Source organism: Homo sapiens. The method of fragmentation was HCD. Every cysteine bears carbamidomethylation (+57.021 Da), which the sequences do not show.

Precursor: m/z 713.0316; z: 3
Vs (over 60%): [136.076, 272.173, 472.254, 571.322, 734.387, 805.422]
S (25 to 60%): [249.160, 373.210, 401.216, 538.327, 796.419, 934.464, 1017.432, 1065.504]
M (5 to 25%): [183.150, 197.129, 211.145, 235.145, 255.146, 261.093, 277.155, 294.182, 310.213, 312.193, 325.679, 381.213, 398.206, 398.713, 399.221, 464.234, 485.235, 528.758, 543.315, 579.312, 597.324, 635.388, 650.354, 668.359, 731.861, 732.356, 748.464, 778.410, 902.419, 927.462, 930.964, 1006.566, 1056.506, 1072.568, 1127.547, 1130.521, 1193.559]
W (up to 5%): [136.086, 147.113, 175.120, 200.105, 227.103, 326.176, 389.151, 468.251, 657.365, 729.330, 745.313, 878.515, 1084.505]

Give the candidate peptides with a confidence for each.
YLPLTSPTAQMEAYVAEPR
Estimated confidence: 0.99

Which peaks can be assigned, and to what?
272.17 -> y2, 472.25 -> y4, 734.39 -> y6, 571.32 -> y5, 136.08 -> imm(Y), 805.42 -> y7, 249.16 -> a2, 934.46 -> y8, 1065.50 -> y9, 401.22 -> y3, 277.16 -> b2, 261.09 -> ME internal, 211.15 -> LP internal, 294.18 -> PLT-H2O internal, 183.15 -> LP-CO internal, 255.15 -> y2-NH3, 597.32 -> PLTSPT internal, 312.19 -> PLT internal, 930.96 -> y17++, 398.21 -> PTAQ internal, 731.86 -> y13++, 1072.57 -> b10, 1193.56 -> y10, 657.37 -> b6-H2O, 227.10 -> EP internal, 389.15 -> QME internal, 200.11 -> AQ internal, 175.12 -> y1

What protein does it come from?
NHS-like protein 2 (NHSL2, Q5HYW2), residues 1012 to 1030.